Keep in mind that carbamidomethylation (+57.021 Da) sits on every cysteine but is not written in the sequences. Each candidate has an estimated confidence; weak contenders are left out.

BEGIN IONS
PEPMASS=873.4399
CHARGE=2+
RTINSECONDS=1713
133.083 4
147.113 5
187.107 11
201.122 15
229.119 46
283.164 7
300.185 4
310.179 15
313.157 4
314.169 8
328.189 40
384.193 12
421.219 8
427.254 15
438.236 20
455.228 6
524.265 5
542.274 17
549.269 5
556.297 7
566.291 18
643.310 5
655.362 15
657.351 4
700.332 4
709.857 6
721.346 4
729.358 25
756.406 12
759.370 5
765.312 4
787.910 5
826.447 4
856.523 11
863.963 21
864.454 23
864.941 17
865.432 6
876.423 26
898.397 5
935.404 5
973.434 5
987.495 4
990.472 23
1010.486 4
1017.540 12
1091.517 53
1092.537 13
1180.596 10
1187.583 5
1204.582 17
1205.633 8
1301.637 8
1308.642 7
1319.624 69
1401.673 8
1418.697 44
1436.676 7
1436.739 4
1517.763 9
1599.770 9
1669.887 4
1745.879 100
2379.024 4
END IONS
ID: DLVVDLTNFYQQYK (prob. 0.99)
PTMs: none | Formula: C81H120N18O25 | Calculated mass: 1744.8672 Da | Error: -1.1 ppm | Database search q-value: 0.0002 | Neutral mass: 1744.865 Da
Peak annotations:
- precursor, 1745.879
- y10, 1319.624
- y8, 1091.517
- b2, 229.119
- y11, 1418.697
- b3, 328.189
- y6, 876.423
- y5, 729.358
- y7, 990.472
- y3, 438.236
- y4, 566.291
- y9, 1204.582
- b5, 542.274
- precursor-NH3^2, 864.941
- y2, 310.179
- b4, 427.254
- b6, 655.362
- a2, 201.122
- b7, 756.406
- b9, 1017.540
- b10, 1180.596
- y12, 1517.763
- b13, 1599.770
- int VVD, 314.169
- y11-NH3, 1401.673
- y10-H2O, 1301.637
- b11, 1308.642
- y11^2, 709.857
- y4-NH3, 549.269
- y1, 147.113
- y9-NH3, 1187.583
- b5-H2O, 524.265
- y7-NH3, 973.434

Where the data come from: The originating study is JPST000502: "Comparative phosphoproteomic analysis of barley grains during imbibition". The digestion used trypsin. Instrument for these spectra: TripleTOF 5600.